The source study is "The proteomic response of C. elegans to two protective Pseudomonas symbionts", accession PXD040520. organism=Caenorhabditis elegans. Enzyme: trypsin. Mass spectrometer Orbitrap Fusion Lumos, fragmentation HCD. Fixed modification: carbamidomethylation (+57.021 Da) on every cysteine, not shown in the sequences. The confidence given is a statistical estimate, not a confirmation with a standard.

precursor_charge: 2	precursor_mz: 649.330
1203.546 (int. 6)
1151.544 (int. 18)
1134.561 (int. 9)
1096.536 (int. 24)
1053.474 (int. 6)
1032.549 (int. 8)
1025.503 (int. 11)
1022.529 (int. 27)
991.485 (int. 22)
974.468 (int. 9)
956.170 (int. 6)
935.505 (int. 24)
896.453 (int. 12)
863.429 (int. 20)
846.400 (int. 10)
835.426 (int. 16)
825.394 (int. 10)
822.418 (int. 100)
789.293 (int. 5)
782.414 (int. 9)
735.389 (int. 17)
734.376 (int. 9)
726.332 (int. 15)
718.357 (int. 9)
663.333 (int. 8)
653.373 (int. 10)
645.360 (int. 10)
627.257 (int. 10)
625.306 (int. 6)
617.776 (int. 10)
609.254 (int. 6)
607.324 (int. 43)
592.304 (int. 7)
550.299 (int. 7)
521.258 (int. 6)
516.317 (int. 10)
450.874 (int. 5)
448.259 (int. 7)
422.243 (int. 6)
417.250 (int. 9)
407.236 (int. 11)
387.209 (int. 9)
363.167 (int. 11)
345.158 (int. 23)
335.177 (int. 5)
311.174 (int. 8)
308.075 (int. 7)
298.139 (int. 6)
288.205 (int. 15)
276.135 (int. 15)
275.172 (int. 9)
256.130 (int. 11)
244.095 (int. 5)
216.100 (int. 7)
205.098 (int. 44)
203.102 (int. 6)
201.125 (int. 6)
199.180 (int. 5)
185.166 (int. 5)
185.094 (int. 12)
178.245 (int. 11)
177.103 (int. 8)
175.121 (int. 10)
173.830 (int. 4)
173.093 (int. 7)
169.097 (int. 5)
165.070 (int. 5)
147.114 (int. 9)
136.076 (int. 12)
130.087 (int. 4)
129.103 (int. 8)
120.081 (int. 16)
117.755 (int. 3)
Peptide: FGASISQGGAFGAK
Assignment confidence: almost certain, 99%
Other contenders: none found
Modified residues: none
Molecular formula: C58H88N16O18
Calculated mass: 1296.6463 Da
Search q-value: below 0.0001
From protein: RNA helicase (ddx-19, Q22308)
Position in protein: 177-190
Precursor neutral mass: 1296.645 Da
Annotation: 120.08 is imm(F); 129.10 is y1-H2O; 130.09 is y1-NH3; 147.11 is y1; 177.10 is a2; 201.13 is y2-NH3; 205.10 is b2; 216.10 is int. SQ; 275.17 is y3; 276.14 is b3; 345.16 is b4-H2O; 363.17 is b4; 422.24 is y4; 550.30 is y6; 607.32 is y7; 718.36 is y8-NH3; 735.39 is y8; 822.42 is y9; 935.51 is y10; 1022.53 is y11; 1151.54 is b13
Further peaks fit a co-eluting peptide: TTAENEFVM[+15.9949]LK/2 at m/z 649.82, with 203.10 is b2; 407.24 is y3; 653.37 is y5; 782.41 is y6; 896.45 is y7; 1025.50 is y8; 1096.54 is y9